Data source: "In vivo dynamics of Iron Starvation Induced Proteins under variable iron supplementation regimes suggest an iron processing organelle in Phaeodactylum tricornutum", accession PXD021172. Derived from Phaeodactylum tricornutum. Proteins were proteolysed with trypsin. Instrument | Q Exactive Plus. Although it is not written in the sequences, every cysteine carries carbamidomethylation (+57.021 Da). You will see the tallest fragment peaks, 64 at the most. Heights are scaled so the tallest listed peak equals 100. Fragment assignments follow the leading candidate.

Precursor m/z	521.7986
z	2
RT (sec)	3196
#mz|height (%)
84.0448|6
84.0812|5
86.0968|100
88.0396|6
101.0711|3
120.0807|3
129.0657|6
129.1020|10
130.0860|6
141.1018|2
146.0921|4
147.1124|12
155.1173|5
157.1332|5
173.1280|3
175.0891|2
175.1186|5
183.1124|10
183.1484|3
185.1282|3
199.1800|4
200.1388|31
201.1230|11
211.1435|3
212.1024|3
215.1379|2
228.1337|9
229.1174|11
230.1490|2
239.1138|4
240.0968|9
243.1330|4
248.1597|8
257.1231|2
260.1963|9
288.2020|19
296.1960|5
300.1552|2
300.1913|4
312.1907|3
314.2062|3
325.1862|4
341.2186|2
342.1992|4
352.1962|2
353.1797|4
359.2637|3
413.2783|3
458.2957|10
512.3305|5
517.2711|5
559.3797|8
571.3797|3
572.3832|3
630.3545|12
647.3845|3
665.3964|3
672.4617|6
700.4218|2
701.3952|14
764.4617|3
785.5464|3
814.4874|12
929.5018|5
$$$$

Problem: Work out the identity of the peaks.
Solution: [(175.1186, "y1+ +R"), (288.2020, "y2+ +L"), (517.2711, "y4+ +ND"), (630.3545, "y5+ +L"), (701.3952, "y6+ +A"), (929.5018, "y8+ +DL"), (229.1174, "b2+ +LD"), (342.1992, "b3+ +L"), (201.1230, "a2+"), (314.2062, "a3+"), (157.1332, "internal LA-CO"), (185.1282, "internal LA"), (200.1388, "internal LN-CO"), (228.1337, "internal LN"), (300.1552, "internal DLA"), (86.0968, "imm L/I"), (88.0396, "imm D")]

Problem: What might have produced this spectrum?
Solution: LDLALNDLR
Confidence: 99%
Close rivals: none in contention
Likely co-fragmented peptide: QQIISLVLK, charge 2, m/z 521.34; its peaks: y1+ 147.1124, b2+ 257.1231, y2+ 260.1963, y3+ 359.2637, y5+ 559.3797, y6+ 672.4617, y7+ 785.5464